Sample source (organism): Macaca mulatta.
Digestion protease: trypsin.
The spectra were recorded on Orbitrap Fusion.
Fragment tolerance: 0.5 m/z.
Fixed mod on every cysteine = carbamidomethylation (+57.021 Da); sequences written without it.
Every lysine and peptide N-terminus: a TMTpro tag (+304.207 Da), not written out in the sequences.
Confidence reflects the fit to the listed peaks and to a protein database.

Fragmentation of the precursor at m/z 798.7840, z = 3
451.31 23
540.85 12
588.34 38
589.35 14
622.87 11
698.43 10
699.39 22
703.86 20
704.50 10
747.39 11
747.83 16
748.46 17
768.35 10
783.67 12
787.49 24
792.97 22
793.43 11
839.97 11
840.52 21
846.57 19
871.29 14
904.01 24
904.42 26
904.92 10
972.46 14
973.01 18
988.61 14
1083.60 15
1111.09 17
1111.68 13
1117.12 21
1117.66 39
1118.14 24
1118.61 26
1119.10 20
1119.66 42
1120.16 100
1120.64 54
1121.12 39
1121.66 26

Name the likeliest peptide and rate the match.
KSQQYYSNAQHK [high, 99%]

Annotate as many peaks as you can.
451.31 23 y1
540.85 12 b4^2+
588.34 38 y2
589.35 14 y2 isotope
622.87 11 ?
698.43 10 y3-H2O
699.39 22 y3-NH3
703.86 20 b6^2+
704.50 10 ?
747.39 11 ?
747.83 16 b7^2+
748.46 17 ?
768.35 10 ?
783.67 12 ?
787.49 24 y4
792.97 22 precursor-H2O^3+
793.43 11 ?
839.97 11 b9^2+
840.52 21 ?
846.57 19 ?
871.29 14 ?
904.01 24 ?
904.42 26 b10^2+
904.92 10 ?
972.46 14 ?
973.01 18 b11^2+
988.61 14 y6
1083.60 15 ?
1111.09 17 ?
1111.68 13 ?
1117.12 21 ?
1117.66 39 ?
1118.14 24 ?
1118.61 26 ?
1119.10 20 ?
1119.66 42 ?
1120.16 100 ?
1120.64 54 ?
1121.12 39 ?
1121.66 26 ?

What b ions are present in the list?
b4, b6, b7, b9, b10 and b11.

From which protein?
Semenogelin II (A0A5F8AN13), residues 75 to 86 (shared; other genes: 2).

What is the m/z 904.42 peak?
The peak at m/z 904.42 is the ion b10^2+, which here means the first 10 residues (KSQQYYSNAQ), charge 2+.

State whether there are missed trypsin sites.
Yes, 1: after K1.